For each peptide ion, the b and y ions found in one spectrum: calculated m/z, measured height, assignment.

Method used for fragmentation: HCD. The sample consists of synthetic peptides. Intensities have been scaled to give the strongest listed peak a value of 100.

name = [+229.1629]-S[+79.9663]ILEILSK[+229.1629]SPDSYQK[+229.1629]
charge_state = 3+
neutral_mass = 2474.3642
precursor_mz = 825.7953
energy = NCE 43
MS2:
376.276 = 100 y1
754.430 = 83 y4
966.509 = 51 y6
504.334 = 42 y2
397.169 = 36 b1
1053.541 = 34 y7
755.438 = 20 b9++
667.398 = 19 y3
749.419 = 18 y9++
862.503 = 16 y11++
805.961 = 15 y10++
752.379 = 14 b4
705.903 = 12 y8++
927.025 = 12 y12++
983.567 = 9 y13++
623.337 = 8 b3
869.457 = 8 y5
861.478 = 7 b11++
1040.109 = 7 y14++

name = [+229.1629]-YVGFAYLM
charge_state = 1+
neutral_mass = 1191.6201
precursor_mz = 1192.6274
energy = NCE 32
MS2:
767.429 = 100 b5
930.492 = 84 b6
696.392 = 80 b4
393.234 = 60 b1
549.323 = 47 b3
492.302 = 43 b2
1043.576 = 30 b7
263.142 = 2 y2

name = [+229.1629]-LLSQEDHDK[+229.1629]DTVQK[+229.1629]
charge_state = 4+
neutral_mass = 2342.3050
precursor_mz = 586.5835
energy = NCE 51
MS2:
343.254 = 100 b1
456.338 = 67 b2
376.276 = 46 y1
543.370 = 38 b3
504.334 = 29 y2
915.498 = 22 b6
671.429 = 14 b4
603.403 = 10 y3
704.450 = 9 y4
800.472 = 9 b5
819.477 = 6 y5
588.871 = 5 y6++
584.296 = 4 b8++
526.782 = 2 b7++
646.385 = 1 y7++
1167.584 = 1 b8

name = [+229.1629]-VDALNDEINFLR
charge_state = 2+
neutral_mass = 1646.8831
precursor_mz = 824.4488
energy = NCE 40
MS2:
444.266 = 100 b2
175.119 = 77 y1
791.441 = 56 y6
515.303 = 52 b3
857.457 = 51 b6
986.499 = 43 b7
329.239 = 37 b1
628.387 = 35 b4
1204.632 = 32 y10
662.398 = 27 y5
742.430 = 17 b5
435.271 = 12 y3
1319.659 = 12 y11
288.203 = 11 y2
549.314 = 10 y4
1020.511 = 8 y8
1213.626 = 8 b9
906.468 = 7 y7
1099.583 = 6 b8
1133.595 = 6 y9

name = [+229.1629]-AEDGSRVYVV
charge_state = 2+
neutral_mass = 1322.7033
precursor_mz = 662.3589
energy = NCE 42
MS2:
779.441 = 100 y7
545.277 = 98 b3
423.219 = 62 b6++
301.207 = 41 b1
602.298 = 37 b4
430.250 = 36 b2
689.330 = 29 b5
554.285 = 24 b8++
217.155 = 18 y2
472.754 = 17 b7++
894.468 = 14 y8
1023.511 = 13 y9
603.819 = 9 b9++
380.218 = 6 y3
635.388 = 6 y5
118.086 = 4 y1
722.420 = 2 y6

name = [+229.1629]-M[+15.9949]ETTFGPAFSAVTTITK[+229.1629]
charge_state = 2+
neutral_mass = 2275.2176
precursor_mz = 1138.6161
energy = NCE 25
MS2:
855.412 = 100 b5
376.276 = 59 y1
912.433 = 58 b6
1364.799 = 53 y11
792.503 = 50 y5
477.323 = 46 y2
1049.640 = 40 y8
1421.820 = 40 y12
691.455 = 39 y4
708.344 = 35 b4
607.296 = 34 b3
1227.592 = 26 b9
590.407 = 24 y3
962.608 = 20 y7
1080.523 = 20 b8
377.206 = 19 b1
891.571 = 19 y6

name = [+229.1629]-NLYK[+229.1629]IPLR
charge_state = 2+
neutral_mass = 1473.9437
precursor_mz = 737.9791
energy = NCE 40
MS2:
175.119 = 100 y1
344.213 = 31 b1
489.313 = 27 b4++
545.855 = 22 b5++
385.256 = 21 y3
977.618 = 18 b4
457.297 = 17 b2
620.361 = 16 b3
1131.745 = 12 y7
1018.661 = 10 y6
650.923 = 8 b7++
498.340 = 7 y4
1090.703 = 7 b5
855.598 = 6 y5
288.203 = 3 y2
594.381 = 2 b6++

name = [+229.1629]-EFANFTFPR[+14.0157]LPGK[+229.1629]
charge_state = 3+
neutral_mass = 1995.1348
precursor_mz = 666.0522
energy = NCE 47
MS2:
530.350 = 100 y3
359.213 = 73 b1
691.361 = 55 b4
506.281 = 41 b2
577.318 = 32 b3
376.276 = 27 y1
433.297 = 26 y2
838.430 = 16 b5
643.434 = 15 y4
939.477 = 11 b6
265.679 = 7 y3++
529.340 = 5 y7++
322.221 = 3 y4++
455.805 = 2 y6++
910.604 = 2 y6
1086.546 = 2 b7
819.472 = 1 y12++

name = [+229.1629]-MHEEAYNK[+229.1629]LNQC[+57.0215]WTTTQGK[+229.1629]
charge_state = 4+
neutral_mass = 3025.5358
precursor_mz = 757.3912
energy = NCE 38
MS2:
433.297 = 100 y2
561.356 = 45 y3
414.200 = 36 b5++
378.681 = 35 b4++
662.403 = 34 y4
731.382 = 27 b8++
763.451 = 25 y5
376.276 = 23 y1
487.924 = 21 b8+++
498.270 = 19 b2
844.945 = 19 b10++
361.211 = 17 b1
787.924 = 16 b9++
864.499 = 15 y6
314.160 = 13 b3++
908.974 = 13 b11++
756.355 = 12 b4
827.392 = 11 b5
627.312 = 9 b3
606.319 = 8 b11+++
552.753 = 6 b7++
249.638 = 5 b2++
563.633 = 5 b10+++
988.990 = 5 b12++
990.455 = 5 b6
281.182 = 3 y3++
495.731 = 3 b6++
525.618 = 3 b9+++
757.737 = 3 y15+++
1050.578 = 3 y7
217.152 = 2 y2++
1104.498 = 2 b7
331.705 = 1 y4++

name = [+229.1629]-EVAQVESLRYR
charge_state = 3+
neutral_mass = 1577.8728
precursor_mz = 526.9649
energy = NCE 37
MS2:
529.318 = 100 b3
657.377 = 97 b4
458.281 = 56 b2
347.703 = 39 y5++
610.841 = 33 y10++
175.119 = 31 y1
359.213 = 25 b1
621.356 = 19 b9++
756.445 = 19 b5
561.307 = 17 y9++
694.399 = 17 y5
338.182 = 14 y2
702.888 = 14 b10++
823.442 = 14 y6
607.367 = 11 y4
885.488 = 11 b6
461.759 = 6 y7++
525.788 = 6 y8++
922.510 = 6 y7
1050.569 = 6 y8
1121.606 = 6 y9
304.187 = 3 y4++
412.225 = 3 y6++
494.283 = 3 y3
972.520 = 3 b7

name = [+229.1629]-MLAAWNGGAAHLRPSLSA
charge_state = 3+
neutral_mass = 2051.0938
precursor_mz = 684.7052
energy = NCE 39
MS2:
616.369 = 100 b4
545.332 = 56 b3
743.441 = 32 y7
880.500 = 31 y8
1136.617 = 20 y12
951.537 = 18 y9
474.295 = 16 b2
630.357 = 15 y6
802.448 = 15 b5
361.211 = 13 b1
440.754 = 13 y8++
177.087 = 12 y2
1250.660 = 11 y13
1101.571 = 9 b9
1079.596 = 8 y11
916.491 = 7 b6
973.513 = 6 b7
1030.534 = 6 b8
1172.608 = 6 b10
1022.574 = 5 y10
476.272 = 4 y9++
511.791 = 3 y10++
540.301 = 3 y11++

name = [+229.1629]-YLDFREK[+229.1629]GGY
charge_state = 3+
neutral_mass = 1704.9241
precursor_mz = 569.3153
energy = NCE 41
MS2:
621.345 = 100 b3
543.301 = 77 y7++
393.234 = 29 b1
506.318 = 19 b2
782.425 = 13 y5
653.382 = 11 y4
768.413 = 9 b4
182.081 = 8 y1
462.761 = 4 b5++
657.356 = 4 y9++
239.103 = 3 y2
469.766 = 2 y6++
600.814 = 2 y8++
1053.557 = 2 b6